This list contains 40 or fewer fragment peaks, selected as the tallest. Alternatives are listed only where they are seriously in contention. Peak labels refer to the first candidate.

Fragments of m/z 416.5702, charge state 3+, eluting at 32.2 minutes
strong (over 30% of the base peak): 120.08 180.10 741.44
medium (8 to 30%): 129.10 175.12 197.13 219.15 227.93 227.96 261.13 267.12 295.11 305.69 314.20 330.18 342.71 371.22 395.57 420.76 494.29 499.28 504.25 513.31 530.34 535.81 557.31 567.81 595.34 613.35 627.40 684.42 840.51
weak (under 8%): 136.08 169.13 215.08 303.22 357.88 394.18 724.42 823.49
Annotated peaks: 303.22 (y2+) | 530.34 (y4+) | 627.40 (y5+) | 314.20 (y5++) | 684.42 (y6+) | 342.71 (y6++) | 741.44 (y7+) | 371.22 (y7++) | 840.51 (y8+) | 420.76 (y8++) | 494.29 (y9++) | 567.81 (y10++) | 261.13 (b2+) | 129.10 (y1-H2O+) | 513.31 (y4-NH3+) | 305.69 (y5-NH3++) | 823.49 (y8-NH3+) | 535.81 (y10-CH4SO++) | 197.13 (b2-CH4SO+) | 557.31 (b6-CH4SO+) | 267.12 (internal M(ox)F-CO) | 295.11 (internal M(ox)F) | 394.18 (internal M(ox)FV) | 120.08 (imm(F))
Proposed sequence: IM(ox)FVGGPNIRK
Posterior probability: 99%
PTMs: oxidation on M2; Mass error: +2.5 ppm; Explained intensity: 65%; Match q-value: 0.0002; Protein: 3-hydroxyanthranilate 3,4-dioxygenase (Haao, A0AAX6NY29); Order taken from the database: N8-I9, R10-K11

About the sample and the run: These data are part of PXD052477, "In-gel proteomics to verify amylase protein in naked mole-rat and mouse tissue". Organisms in this study: Mus musculus and Heterocephalus glaber. Conditions of this sample: extract: in-gel tryptic digest. Enzyme: trypsin. The instrument was Orbitrap Exploris 480, and the fragmentation method was HCD.